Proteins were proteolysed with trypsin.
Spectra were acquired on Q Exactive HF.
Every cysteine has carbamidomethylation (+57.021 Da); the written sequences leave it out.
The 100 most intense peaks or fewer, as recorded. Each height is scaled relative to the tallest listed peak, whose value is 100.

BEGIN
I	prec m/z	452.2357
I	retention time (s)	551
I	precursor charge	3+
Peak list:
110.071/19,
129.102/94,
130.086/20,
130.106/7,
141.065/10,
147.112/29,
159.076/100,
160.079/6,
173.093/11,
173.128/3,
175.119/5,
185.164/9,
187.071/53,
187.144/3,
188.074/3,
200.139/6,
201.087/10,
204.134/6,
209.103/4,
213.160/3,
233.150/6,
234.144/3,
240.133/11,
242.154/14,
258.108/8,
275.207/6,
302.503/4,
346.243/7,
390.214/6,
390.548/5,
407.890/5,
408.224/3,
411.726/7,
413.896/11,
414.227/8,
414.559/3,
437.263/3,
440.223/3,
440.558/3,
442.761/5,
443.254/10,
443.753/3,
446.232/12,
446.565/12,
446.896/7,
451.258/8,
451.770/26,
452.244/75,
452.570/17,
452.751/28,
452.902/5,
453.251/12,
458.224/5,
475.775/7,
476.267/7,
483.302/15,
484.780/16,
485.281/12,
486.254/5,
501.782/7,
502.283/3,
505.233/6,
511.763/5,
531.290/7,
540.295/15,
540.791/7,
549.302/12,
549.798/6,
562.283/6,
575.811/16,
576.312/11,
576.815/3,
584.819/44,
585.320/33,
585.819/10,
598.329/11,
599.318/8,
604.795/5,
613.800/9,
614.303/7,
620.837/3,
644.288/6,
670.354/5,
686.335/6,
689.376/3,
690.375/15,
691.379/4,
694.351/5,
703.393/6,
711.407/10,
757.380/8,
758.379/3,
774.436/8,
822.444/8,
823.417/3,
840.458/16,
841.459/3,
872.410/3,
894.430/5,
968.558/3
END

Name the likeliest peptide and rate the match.
DAAEKEIDHAKK - 0.99

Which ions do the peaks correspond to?
y1	147.112
y2	275.207
y3	346.243
y4	483.302
y4^2	242.154
y5	598.329
y6	711.407
y7	840.458
y8	968.558
y8^2	484.780
y9^2	549.302
y10^2	584.819
y10^3	390.214
y11^3	413.896
b2	187.071
b3	258.108
b6	644.288
b7	757.380
b9^2	505.233
b11^2	604.795
y1-H2O	129.102
y1-NH3	130.086
y7-H2O	822.444
y7-H2O^2	411.726
y8-H2O^2	475.775
y8-NH3^2	476.267
y9-H2O^2	540.295
y10-H2O^2	575.811
a2	159.076
p-H2O^3	446.232
int(AE-CO)	173.093
int(AK)	200.139
int(AE)	201.087
int(HA)	209.103
int(AEKE)	458.224
int(KEID)	486.254
immonium H	110.071
y1-H2O 13C	130.106
a2 13C	160.079
b2 13C	188.074
y10^3 13C	390.548
y11^3 13C	414.227
y11^3 13C2	414.559
p-H2O^3 13C	446.565
p-H2O^3 13C2	446.896
y8^2 13C	485.281
y10-H2O^2 13C	576.312
y10-H2O^2 13C2	576.815
y10^2 13C	585.320
y10^2 13C2	585.819
b7 13C	758.379
y7 13C	841.459